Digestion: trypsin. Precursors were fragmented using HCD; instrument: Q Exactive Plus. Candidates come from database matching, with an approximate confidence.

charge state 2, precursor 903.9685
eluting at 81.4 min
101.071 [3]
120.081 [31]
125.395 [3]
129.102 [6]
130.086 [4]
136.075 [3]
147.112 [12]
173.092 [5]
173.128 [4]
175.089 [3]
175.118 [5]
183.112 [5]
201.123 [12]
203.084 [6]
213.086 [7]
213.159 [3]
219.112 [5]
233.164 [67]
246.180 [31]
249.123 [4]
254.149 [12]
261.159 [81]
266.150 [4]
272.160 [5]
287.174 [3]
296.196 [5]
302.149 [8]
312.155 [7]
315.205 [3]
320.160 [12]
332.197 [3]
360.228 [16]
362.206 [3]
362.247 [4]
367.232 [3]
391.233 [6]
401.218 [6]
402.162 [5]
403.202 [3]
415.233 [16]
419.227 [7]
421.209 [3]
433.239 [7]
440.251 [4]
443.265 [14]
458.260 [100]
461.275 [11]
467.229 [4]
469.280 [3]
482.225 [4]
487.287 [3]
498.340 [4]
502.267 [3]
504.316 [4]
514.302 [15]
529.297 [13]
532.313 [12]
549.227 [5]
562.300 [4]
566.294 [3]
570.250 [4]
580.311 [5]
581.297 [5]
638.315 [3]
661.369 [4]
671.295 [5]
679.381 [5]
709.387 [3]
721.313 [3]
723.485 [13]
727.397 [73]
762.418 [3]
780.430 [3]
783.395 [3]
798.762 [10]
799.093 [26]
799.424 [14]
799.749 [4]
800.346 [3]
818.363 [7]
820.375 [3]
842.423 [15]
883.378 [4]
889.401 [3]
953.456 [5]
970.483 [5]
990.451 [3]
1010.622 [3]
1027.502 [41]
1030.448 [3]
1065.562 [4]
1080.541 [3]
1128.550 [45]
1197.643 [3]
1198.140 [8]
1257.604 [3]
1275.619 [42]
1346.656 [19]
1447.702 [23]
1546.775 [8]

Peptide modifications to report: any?
No, none.

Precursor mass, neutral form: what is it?
1805.922 Da, from (m/z − 1.00728) × 2.

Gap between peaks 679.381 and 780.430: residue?
The distance between the peaks is 101.049, which fits the residue mass of threonine (T), 101.048.

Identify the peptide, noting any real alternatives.
FIVTAFTGQDPTAPDVK, 99%

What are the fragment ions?
458.260 y4; 261.159 b2; 727.397 y7; 233.164 a2; 1128.550 y11; 1275.619 y12; 1027.502 y10; 120.081 imm(F); 246.180 y2; 1447.702 y14; 1346.656 y13; 360.228 b3; 842.423 y8; 514.302 b5-H2O; 443.265 b4-H2O; 529.297 y5; 532.313 b5; 320.160 int TAF; 201.123 int VT; 254.149 int VTA-H2O; 147.112 y1; 461.275 b4; 1546.775 y15; 302.149 int TAF-H2O; 312.155 int PDV; 213.086 int DP; 419.227 int VTAF; 129.102 y1-H2O; 183.112 int VT-H2O; 173.092 int TA; 219.112 int AF; 679.381 b6; 402.162 int TGQD; 272.160 int VTA; 970.483 y9; 953.456 y9-NH3; 130.086 y1-NH3; 661.369 b6-H2O; 249.123 int FT; 440.251 y4-H2O; 173.128 int VT-CO; 482.225 int PTAPD; 504.316 a5; 762.418 b7-H2O; 709.387 y7-H2O; 780.430 b7; 1257.604 y12-H2O; 1080.541 b10; 101.071 imm(Q); 421.209 int TAFT; 213.159 int IV; 638.315 y12²⁺

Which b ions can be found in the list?
b2, b3, b4, b5, b6, b7 and b10.

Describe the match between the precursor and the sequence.
Calculated m/z 903.9673 implies an error of +1.4 ppm.

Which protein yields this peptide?
Allene oxide synthase (AXG93_1748s1120, A0A176VJS1), residues 249 to 265 (not unique: other genes encoding it, 1).